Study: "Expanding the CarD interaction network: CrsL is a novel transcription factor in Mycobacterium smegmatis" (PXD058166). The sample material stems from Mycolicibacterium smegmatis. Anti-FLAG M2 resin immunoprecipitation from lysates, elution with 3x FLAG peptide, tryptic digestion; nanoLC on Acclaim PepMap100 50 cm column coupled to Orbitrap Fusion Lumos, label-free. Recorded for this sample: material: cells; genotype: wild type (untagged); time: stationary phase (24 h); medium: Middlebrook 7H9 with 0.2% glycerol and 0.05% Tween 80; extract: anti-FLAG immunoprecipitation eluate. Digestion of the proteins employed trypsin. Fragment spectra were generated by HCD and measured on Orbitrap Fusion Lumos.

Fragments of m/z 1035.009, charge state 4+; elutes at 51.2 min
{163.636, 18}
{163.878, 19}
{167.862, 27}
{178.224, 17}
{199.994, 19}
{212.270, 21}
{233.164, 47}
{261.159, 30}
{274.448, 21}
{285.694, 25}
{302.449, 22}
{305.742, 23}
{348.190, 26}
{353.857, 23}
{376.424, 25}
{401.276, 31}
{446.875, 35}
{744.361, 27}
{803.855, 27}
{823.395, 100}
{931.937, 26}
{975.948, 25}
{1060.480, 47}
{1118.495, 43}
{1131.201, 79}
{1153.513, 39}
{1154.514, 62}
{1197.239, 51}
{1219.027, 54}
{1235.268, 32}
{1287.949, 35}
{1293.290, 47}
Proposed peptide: FLSSLSLATDRPVTVIMADNGSTDGTPEEAEQRYPNVR (0.60); none of these (0.40)
Peak assignments: 233.164 = a2 | 261.159 = b2 | 348.190 = b3 | 744.361 = y12(2+) | 823.395 = y14(2+) | 1060.480 = y19(2+) | 1153.513 = y21(2+) | 1197.239 = y33(3+) | 1219.027 = y22(2+)